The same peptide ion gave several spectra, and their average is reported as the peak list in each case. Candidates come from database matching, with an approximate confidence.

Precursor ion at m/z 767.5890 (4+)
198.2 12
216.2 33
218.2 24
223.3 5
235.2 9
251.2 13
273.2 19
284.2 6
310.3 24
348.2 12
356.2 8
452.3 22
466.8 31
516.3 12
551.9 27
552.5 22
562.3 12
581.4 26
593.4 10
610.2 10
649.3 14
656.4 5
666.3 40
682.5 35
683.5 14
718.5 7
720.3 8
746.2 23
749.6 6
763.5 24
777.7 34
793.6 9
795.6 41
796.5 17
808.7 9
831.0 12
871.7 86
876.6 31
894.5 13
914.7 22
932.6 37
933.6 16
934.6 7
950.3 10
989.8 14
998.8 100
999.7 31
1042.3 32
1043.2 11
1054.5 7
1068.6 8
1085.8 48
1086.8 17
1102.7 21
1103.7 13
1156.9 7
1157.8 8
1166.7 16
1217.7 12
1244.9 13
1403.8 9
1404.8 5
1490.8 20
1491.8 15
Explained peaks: 310.3 [y2+], 452.3 [y4+], 581.4 [y5+], 682.5 [y6+], 795.6 [y7+], 932.6 [y8+], 466.8 [y8++], 1102.7 [y10+], 551.9 [y10++], 1217.7 [y11+], 1403.8 [y12+], 1490.8 [y13+], 746.2 [y13++], 914.7 [y16++], 610.2 [y16+++], 950.3 [y17++], 998.8 [y18++], 666.3 [y18+++], 1042.3 [y19++], 1085.8 [y20++], 777.7 [y21+++], 1244.9 [y23++], 218.2 [b2+], 1068.6 [b21++], 793.6 [y14-H2O++], 989.8 [y18-H2O++], 1156.9 [y21-H2O++], 562.3 [b6-H2O+], 649.3 [b7-H2O+], 720.3 [b8-H2O+], 1054.5 [b11-H2O+], 763.5 [precursor-H2O++++], 683.5 [y6+ M+1], 796.5 [y7+ M+1], 933.6 [y8+ M+1], 1103.7 [y10+ M+1], 1404.8 [y12+ M+1], 1491.8 [y13+ M+1]
Possible sequences:
- C[Carbamidomethyl]GM[Oxidation]SGASAC[Carbamidomethyl]SSPASHLSWDGIHLTEAAYK (confidence 0.99)
Modifications: carbamidomethylation on C1, oxidation on M3 and carbamidomethylation on C9 | Calculated monoisotopic mass: 3066.3270 Da | Cleavages seen: 18 of 28

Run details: The sample was obtained from Zea mays. Fragmented using HCD. MS2 resolution: low (0.5 m/z tolerance).